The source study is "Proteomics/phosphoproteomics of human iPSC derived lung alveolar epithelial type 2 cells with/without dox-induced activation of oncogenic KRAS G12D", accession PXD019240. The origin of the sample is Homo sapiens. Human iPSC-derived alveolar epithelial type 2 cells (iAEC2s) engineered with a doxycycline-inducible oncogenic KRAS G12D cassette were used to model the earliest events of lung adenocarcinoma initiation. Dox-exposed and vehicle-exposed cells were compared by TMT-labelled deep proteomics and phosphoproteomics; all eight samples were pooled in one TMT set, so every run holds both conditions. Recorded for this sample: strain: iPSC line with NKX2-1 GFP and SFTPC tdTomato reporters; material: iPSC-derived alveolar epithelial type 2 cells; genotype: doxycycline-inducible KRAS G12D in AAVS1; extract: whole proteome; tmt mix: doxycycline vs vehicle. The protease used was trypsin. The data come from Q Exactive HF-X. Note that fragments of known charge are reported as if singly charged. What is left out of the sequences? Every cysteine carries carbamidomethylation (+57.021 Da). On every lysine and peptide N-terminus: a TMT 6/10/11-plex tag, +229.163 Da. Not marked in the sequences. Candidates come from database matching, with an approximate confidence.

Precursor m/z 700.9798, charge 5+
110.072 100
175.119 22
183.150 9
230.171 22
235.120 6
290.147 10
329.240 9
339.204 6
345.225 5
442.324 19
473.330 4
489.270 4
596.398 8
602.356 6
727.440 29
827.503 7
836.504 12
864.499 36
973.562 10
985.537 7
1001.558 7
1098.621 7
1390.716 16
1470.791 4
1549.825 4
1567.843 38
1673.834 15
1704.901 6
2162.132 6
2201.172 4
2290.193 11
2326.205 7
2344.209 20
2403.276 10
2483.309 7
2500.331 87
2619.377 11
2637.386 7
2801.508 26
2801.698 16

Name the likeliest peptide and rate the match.
VLPGMHHPIQMKPADSEKNNAVEDR, 99%

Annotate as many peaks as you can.
  175.119 y1 +R
  290.147 y2 +D
  1390.716 y10
  1673.834 y13 +PAD
  2162.132 y15 +MK
  2290.193 y16 +Q
  2403.276 y17 +I
  2500.331 y18 +P
  2637.386 y19 +H
  329.240 b1 +V
  442.324 b2 +L
  596.398 b4 +PG
  727.440 b5 +M
  864.499 b6 +H
  1001.558 b7 +H
  1470.791 b11
  2483.309 y18-NH3
  2619.377 y19-H2O
  836.504 a6
  973.562 a7
  235.120 internal HP
  339.204 internal PIQ
  827.503 internal PIQMK
  110.072 immonium H
  230.171 whole tag